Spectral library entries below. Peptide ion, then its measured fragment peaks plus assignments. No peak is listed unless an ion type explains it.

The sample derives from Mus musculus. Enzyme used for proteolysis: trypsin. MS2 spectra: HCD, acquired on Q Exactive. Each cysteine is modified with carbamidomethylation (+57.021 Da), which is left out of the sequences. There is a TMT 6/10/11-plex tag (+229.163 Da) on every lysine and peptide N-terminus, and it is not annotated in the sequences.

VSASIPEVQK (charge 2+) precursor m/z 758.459
199.11  3 "internal PE-CO"
227.10  8 "internal PE"
230.17  100 "tag ion"
246.11  2 "internal SAS"
301.24  29 "a1"
326.17  7 "internal PEV"
329.24  31 "b1"
376.27  33 "y1"
388.27  3 "a2"
416.27  19 "b2"
454.23  5 "internal PEVQ"
459.31  8 "a3"
469.30  3 "b3-H2O"
486.33  2 "y2-H2O"
487.31  26 "b3"
504.33  23 "y2"
546.34  7 "a4"
556.33  12 "b4-H2O"
574.34  72 "b4"
603.40  20 "y3"
659.43  19 "a5"
669.41  15 "b5-H2O"
687.42  39 "b5"
732.44  4 "y4"
749.45  5 "prec-H2O++"
812.47  3 "y5-NH3"
829.50  94 "y5"
885.52  2 "a7"
913.52  11 "b7"
942.58  7 "y6"
984.59  2 "a8"
1012.59  6 "b8"
1029.61  9 "y7"
1100.65  5 "y8"
1140.64  4 "b9"
1187.68  15 "y9"
Posterior probability: 99%